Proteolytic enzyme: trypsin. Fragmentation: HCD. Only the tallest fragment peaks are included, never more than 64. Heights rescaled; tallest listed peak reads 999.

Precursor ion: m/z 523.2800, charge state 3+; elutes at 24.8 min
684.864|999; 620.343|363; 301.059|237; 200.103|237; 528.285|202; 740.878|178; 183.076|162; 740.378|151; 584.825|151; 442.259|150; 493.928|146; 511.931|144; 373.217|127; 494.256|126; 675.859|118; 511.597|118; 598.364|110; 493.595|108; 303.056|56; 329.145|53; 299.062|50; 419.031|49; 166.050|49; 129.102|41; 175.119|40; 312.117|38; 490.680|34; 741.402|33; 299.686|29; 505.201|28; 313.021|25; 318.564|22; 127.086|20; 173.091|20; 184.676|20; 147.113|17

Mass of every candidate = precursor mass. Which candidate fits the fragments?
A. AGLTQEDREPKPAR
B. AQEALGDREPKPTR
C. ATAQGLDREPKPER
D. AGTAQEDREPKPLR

Chosen: B (AQEALGDREPKPTR).

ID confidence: 99%
Fragment annotation: 175.119 is y1 +R | 373.217 is y3 +PT | 598.364 is y5 +PK | 299.686 is y5^2 | 442.259 is y7^2 +RE | 528.285 is y9^2 +GD | 584.825 is y10^2 +L | 620.343 is y11^2 +A | 684.864 is y12^2 +E | 200.103 is b2 +AQ | 329.145 is b3 +E | 675.859 is y12-H2O^2 | 740.378 is y13-NH3^2 | 183.076 is b2-NH3 | 312.117 is b3-NH3 | 740.878 is y13-NH3^2 iso1